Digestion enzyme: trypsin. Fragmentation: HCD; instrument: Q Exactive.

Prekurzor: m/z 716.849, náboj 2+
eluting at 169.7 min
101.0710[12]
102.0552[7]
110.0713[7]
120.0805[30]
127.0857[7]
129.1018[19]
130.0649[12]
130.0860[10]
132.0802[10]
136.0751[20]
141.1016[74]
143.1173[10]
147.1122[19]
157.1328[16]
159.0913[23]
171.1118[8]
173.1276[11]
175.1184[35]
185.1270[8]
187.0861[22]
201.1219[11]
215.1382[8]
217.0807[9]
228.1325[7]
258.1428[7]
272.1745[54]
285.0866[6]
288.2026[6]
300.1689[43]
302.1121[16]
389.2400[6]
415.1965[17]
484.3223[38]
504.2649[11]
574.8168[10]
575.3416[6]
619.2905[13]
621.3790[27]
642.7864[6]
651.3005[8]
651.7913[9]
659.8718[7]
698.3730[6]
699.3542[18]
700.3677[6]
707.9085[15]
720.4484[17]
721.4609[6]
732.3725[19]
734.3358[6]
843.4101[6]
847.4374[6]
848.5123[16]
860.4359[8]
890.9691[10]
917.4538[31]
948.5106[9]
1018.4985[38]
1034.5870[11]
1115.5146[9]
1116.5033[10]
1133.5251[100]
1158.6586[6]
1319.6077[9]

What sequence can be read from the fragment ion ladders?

The precursor sits at m/z 716.849 with charge 2+, so the neutral mass is 1431.683 Da.

y ions read from the C-terminal end; the starting point is water plus a proton (19.018):
y1 147.1122: +128.0944 = K
y3 389.2400: +242.1278 = possibly E + L/I, or K + N
y4 504.2649: +115.0249 = D
y5 619.2905: +115.0256 = D
y6 732.3725: +113.0820 = L/I
y7 860.4359: +128.0634 = Q
y8 917.4538: +57.0179 = G
y9 1018.4985: +101.0447 = T
y10 1133.5251: +115.0266 = D
y11 1319.6077: +186.0826 = W
Spacing between the final y ion and MH+: 113.08 = L/I

Take a proton (1.007) as the start and read the b series from the N-terminus:
b2 300.1689: +299.1616 = possibly L/I + W
b3 415.1965: +115.0276 = D

So far the sequence reads LWDTGQLDD(242.1278 Da)K, with masses in place of the unread parts. Leu and Ile weigh the same, so both are written L.

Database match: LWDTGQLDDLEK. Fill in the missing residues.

242.1278 Da is LE, whose residues add up to 242.127.
Calculated mass 1431.688 Da; observed 1431.683 Da.

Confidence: high, 99%
Ion assignments: 1133.5251: y10+; 272.1745: a2+; 300.1689: b2+; 1018.4985: y9+; 917.4538: y8+; 159.0913: immonium W; 732.3725: y6+; 129.1018: y1-H2O+; 147.1122: y1+; 415.1965: b3+; 302.1121: int WD; 619.2905: y5+; 101.0710: immonium Q; 504.2649: y4+; 1116.5033: y10-NH3+; 130.0860: y1-NH3+; 1115.5146: y10-H2O+; 651.7913: y11-NH3++; 217.0807: int DT; 1319.6077: y11+; 860.4359: y7+; 651.3005: y11-H2O++; 102.0552: immonium E; 258.1428: y2-H2O+; 389.2400: y3+; 843.4101: y7-NH3+